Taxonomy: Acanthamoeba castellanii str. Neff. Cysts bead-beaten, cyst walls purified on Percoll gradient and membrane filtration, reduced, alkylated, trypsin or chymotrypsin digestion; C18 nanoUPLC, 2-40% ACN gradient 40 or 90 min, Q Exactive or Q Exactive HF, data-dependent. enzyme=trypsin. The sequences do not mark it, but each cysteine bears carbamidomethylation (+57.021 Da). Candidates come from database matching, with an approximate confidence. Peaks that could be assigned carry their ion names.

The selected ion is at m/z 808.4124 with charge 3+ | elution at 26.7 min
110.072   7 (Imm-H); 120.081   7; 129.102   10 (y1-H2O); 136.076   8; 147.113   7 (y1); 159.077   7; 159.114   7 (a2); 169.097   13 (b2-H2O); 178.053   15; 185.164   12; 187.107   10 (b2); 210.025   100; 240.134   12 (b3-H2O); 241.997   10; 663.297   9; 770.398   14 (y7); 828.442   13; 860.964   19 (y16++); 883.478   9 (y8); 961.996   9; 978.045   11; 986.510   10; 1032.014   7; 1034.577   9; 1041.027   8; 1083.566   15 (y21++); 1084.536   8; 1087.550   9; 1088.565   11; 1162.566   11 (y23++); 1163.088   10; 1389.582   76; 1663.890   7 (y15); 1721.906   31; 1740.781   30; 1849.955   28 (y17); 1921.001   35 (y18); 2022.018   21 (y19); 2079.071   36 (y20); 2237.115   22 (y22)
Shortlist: {"VSASGTAEGSQLTTHLLGMHNAIK": "90%"}
Theoretical neutral mass: 2422.2275 Da
Mass error: -5.0 ppm
Explained intensity: 41%
Cleavages seen: 12 of 23
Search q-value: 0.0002
Species: Acanthamoeba castellanii
Observed mass: 2422.215 Da
Order taken from the database: S10-L16, G18-I23